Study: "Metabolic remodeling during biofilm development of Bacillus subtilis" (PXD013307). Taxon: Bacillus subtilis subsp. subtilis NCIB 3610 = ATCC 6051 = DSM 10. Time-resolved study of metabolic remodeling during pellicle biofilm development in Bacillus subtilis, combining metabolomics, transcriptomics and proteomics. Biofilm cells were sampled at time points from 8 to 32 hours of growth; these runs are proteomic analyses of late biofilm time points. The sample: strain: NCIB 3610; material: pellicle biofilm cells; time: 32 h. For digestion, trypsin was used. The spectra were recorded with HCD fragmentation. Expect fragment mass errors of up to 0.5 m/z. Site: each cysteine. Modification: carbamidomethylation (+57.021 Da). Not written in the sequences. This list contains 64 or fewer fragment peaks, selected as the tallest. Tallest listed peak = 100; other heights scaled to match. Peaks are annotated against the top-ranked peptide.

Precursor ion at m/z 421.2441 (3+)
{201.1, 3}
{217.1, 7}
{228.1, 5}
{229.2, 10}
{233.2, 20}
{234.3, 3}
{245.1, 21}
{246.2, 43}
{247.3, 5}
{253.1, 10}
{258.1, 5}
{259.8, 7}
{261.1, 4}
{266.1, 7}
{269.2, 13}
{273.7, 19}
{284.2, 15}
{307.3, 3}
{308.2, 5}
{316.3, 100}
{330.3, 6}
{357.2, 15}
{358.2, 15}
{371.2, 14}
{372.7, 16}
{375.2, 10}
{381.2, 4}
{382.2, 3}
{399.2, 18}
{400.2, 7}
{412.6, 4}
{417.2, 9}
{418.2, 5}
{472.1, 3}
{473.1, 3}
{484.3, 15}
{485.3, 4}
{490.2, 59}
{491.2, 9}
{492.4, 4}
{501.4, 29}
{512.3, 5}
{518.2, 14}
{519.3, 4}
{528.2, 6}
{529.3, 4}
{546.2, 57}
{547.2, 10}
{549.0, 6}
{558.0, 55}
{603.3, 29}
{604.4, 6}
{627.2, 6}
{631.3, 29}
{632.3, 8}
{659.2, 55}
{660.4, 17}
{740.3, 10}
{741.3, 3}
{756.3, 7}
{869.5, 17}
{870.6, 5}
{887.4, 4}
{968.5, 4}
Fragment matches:
m/z 246.2: y2
m/z 375.2: y3
m/z 490.2: y4
m/z 603.3: y5
m/z 501.4: y8(2+)
m/z 558.0: y9(2+)
m/z 261.1: b2
m/z 417.2: b3
m/z 546.2: b4
m/z 273.7: b4(2+)
m/z 659.2: b5
m/z 330.3: b5(2+)
m/z 887.4: b7
m/z 228.1: y2-18
m/z 229.2: y2-17
m/z 357.2: y3-18
m/z 399.2: b3-18
m/z 528.2: b4-18
m/z 869.5: b7-18
m/z 233.2: a2
m/z 491.2: y4+i
m/z 547.2: b4+i
m/z 604.4: y5+i
m/z 660.4: b5+i
m/z 870.6: b7-18+i
Top candidate: FLREIIDEVK (prob. 0.99)
Theoretical neutral mass: 1260.7078 Da | Precursor error: +2.1 ppm | Share of listed intensity explained: 56% | Source protein: NADPH dehydrogenase (namA, P54550) | Location: 196-205 | Taxon: Bacillus subtilis | Observed mass: 1260.710 Da | Residues whose order the peaks leave open: V9-K10